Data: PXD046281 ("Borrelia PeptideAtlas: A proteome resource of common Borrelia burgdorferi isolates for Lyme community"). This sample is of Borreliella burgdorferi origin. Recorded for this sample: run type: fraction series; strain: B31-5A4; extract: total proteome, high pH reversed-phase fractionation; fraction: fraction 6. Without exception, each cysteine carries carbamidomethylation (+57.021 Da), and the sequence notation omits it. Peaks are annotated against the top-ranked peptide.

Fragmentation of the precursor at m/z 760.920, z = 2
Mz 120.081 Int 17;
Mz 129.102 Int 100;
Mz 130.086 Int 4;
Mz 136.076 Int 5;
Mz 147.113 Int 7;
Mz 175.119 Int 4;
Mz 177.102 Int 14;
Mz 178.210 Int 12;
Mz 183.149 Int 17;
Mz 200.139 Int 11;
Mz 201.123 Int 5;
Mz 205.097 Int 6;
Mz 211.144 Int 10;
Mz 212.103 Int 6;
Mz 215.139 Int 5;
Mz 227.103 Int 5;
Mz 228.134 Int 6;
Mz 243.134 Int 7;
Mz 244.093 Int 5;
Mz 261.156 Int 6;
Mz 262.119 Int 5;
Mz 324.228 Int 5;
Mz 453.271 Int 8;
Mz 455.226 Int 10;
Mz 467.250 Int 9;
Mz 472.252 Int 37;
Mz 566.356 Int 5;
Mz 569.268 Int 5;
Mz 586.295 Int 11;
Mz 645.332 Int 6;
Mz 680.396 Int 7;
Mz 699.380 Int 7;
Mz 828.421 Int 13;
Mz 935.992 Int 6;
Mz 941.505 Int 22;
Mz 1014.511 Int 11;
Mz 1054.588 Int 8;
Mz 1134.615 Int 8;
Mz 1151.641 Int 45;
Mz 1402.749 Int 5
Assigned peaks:
* 147.113 = y1
* 261.156 = y2
* 211.144 = b2
* 324.228 = b3
* 828.421 = b7
* 941.505 = b8
* 129.102 = y1-H2O
* 130.086 = y1-NH3
* 183.149 = a2
* 136.076 = imm Y
Top hit: PILDEM(+15.99)ILRYNK (very likely)
Modified residues: oxidation on M6
Molecular formula: C68H113N17O20S
Backbone bonds with an ion: 6 of 11
Measured neutral mass: 1519.825 Da